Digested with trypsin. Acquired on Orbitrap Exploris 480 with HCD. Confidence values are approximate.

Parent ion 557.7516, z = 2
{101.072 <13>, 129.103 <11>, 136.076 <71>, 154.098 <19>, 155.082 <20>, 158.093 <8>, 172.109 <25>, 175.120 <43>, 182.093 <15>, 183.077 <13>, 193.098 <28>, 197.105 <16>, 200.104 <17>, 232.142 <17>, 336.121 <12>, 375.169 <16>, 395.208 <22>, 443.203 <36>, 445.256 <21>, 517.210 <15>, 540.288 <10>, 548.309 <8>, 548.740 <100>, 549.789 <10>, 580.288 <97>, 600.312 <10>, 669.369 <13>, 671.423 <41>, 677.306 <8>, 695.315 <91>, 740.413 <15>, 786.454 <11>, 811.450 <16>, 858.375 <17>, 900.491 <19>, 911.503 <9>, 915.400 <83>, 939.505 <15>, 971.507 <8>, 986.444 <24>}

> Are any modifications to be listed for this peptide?
No, nothing to report.

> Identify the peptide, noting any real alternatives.
QAGYDGQYGR (confidence 99%)

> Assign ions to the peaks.
  101.072 a1
  136.076 imm. Y
  158.093 y1-NH3
  172.109 a2
  175.120 y1
  182.093 b2-H2O
  183.077 b2-NH3
  200.104 b2
  232.142 y2
  336.121 internal GYD
  395.208 y3
  517.210 b5-H2O
  580.288 y5
  677.306 y6-H2O
  695.315 y6
  858.375 y7
  915.400 y8
  986.444 y9
Looks chimeric with: GRNDLLAAQR (2+, m/z 557.31): b4 443.203, y4 445.256, b6 669.369, y6 671.423, b7 740.413, y7 786.454, b8 811.450, y8 900.491, b9 939.505